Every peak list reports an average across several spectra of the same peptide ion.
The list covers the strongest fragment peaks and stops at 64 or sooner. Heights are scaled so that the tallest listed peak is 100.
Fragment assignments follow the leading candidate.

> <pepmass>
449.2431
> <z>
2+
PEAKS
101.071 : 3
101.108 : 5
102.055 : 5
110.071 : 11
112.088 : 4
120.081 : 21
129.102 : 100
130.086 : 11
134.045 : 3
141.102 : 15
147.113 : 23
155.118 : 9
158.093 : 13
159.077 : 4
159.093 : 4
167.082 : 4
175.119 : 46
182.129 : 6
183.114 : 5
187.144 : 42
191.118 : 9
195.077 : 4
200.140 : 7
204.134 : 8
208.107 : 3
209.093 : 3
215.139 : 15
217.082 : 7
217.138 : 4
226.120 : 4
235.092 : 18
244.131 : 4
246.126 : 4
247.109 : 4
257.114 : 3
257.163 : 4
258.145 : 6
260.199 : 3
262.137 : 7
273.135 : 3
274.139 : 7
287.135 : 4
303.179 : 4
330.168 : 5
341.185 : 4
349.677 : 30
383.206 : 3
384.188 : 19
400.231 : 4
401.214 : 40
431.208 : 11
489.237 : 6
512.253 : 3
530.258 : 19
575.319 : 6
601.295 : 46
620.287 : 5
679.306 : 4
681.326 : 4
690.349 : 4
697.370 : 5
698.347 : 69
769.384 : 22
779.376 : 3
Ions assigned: 698.347 is y6+, 601.295 is y5+, 175.119 is y1+, 401.214 is y3+, 349.677 is y6++, 769.384 is y7+, 384.188 is y3-NH3+, 530.258 is y4+, 158.093 is y1-NH3+, 200.140 is b2+, 182.129 is b2-H2O+, 101.108 is a1+, 102.055 is imm(E), 183.114 is b2-NH3+, 112.088 is imm(R-NH3), 681.326 is y6-NH3+, 287.135 is y2-NH3+, 383.206 is y3-H2O+, 512.253 is y4-H2O+
Best match: KAPAEPQ[+0.9840]R (high, 99%)
Chemical formula: C38H64N12O13
Share of listed intensity explained: 45%
Organism: Escherichia coli
Residues whose order the peaks leave open: P6-Q7

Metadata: The material is from Escherichia coli. Fragmentation technique: HCD.